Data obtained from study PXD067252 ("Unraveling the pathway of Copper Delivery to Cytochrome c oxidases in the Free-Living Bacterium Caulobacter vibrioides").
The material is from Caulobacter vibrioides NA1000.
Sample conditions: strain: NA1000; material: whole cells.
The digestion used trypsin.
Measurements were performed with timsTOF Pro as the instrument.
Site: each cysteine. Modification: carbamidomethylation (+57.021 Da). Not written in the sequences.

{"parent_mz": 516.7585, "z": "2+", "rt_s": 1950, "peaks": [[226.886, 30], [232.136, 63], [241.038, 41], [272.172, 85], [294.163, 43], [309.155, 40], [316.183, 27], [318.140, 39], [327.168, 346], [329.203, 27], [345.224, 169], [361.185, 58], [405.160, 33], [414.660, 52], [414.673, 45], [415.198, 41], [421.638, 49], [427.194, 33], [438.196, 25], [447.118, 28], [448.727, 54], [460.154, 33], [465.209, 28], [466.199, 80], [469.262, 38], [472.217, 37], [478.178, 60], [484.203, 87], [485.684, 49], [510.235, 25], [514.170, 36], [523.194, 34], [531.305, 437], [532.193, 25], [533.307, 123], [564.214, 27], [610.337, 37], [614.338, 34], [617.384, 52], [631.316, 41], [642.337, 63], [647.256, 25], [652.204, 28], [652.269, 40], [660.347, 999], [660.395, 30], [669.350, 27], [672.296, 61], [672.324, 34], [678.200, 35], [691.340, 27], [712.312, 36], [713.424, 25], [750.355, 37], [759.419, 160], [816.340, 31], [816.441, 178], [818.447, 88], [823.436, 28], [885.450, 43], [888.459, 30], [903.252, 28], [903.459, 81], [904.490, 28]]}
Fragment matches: y2 +GR = 232.136, y3 +L = 345.224, y4 +W = 531.305, y5 +E = 660.347, y6 +V = 759.419, y7 +G = 816.441, y8 +S = 903.459, y5-18 = 642.337, y8-18 = 885.450, b5-18 = 484.203, internal-VEW = 415.198, internal-GVEW = 472.217
Ranked matches:
1. ESGVEWLGR, secure, 99%
Mods: none | Formula: C45H69N13O15 | Precursor mass error: -1.1 ppm | Bonds covered: 7 of 8 | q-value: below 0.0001 | From protein: Type I restriction-modification system specificity subunit (CCNA_00657, A0A0H3C7H7) | Observed mass: 1031.502 Da | Order not shown by the fragments: G8-R9